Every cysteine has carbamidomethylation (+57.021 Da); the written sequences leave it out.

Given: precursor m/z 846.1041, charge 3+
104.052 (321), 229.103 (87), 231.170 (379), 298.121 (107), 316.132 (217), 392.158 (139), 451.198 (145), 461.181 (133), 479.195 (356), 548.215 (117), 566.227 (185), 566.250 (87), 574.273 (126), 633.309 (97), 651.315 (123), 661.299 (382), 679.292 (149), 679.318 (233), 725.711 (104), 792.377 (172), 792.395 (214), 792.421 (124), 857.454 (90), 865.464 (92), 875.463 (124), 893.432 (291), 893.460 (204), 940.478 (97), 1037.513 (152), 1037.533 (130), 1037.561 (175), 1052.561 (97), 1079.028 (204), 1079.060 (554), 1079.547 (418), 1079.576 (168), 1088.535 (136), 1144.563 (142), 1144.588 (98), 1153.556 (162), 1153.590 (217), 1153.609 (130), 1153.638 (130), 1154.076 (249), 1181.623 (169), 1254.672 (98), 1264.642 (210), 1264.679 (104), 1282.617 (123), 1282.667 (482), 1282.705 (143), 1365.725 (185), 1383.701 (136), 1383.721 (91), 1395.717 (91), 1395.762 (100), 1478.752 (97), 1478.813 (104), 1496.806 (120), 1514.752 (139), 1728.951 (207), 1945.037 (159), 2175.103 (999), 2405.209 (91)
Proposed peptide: SPMYSIITPNILRLESEETMVL, 99%
Formula: C112H186N26O36S2; Calculated monoisotopic mass: 2535.2964 Da; Explained intensity: 50%; Bonds covered: 11 of 21; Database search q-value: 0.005; From protein: Complement C3 (C3, P01024); Protein's organism: Homo sapiens; Observed mass: 2535.290 Da
Peak labels:
m/z 104.052: M immonium
m/z 231.170: y2
m/z 298.121: b3-H2O
m/z 316.132: b3
m/z 451.198: a4
m/z 461.181: b4-H2O
m/z 479.195: b4
m/z 548.215: b5-H2O
m/z 566.227: b5
m/z 651.315: a6
m/z 661.299: b6-H2O
m/z 679.318: b6
m/z 792.395: b7
m/z 893.432: b8
m/z 1037.533: b18^2
m/z 1079.060: b19-H2O^2
m/z 1079.547: b19-NH3^2
m/z 1144.563: b20-H2O^2
m/z 1153.590: b20^2
m/z 1728.951: b15
m/z 2175.103: b19
m/z 2405.209: b21

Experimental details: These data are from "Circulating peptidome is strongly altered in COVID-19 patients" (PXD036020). The sample originates from Homo sapiens. Sample details: material: citrate plasma; extract: peptides (anion exchange enrichment, C18 SPE); clinical group: SARS-CoV-2 negative control. The workflow contained no protease digestion step. The mass spectrometer used for acquisition was Q Exactive Plus.